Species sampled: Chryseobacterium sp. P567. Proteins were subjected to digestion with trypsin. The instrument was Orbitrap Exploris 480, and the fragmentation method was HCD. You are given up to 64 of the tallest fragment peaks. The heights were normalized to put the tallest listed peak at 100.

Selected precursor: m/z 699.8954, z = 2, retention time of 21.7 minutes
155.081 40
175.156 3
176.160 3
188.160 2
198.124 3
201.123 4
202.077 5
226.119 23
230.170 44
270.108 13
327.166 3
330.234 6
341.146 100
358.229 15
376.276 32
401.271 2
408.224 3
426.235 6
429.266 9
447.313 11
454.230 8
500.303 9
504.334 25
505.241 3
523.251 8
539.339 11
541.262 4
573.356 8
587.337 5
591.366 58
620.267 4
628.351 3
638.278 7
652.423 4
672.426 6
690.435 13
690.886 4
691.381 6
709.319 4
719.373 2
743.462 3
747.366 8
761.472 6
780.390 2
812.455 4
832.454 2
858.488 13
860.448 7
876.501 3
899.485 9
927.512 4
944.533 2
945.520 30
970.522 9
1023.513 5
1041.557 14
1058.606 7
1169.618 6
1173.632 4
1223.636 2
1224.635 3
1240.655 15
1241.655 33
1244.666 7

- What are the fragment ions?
  230.170 → whole tag
330.234 → a1
358.229 → b1
376.276 → y1
401.271 → a2
429.266 → b2
500.303 → b3
539.339 → y2
587.337 → b4
652.423 → y3
690.886 → precursor-H2O++
691.381 → precursor-NH3++
719.373 → a5
747.366 → b5
812.455 → y4
832.454 → a6
860.448 → b6
899.485 → y5
970.522 → y6
1023.513 → b7
1041.557 → y7

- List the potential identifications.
  #1 [TMT6plex]-QAASC[Carbamidomethyl]IYK[TMT6plex]	very strong, 99%

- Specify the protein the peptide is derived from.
  SDR family NAD(P)-dependent oxidoreductase (EU348_16805, A0A411DQW2, Chryseobacterium indologenes), residues 199 to 206.

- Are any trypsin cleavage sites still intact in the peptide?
  None.

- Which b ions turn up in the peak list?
  b1, b2, b3, b4, b5, b6 and b7.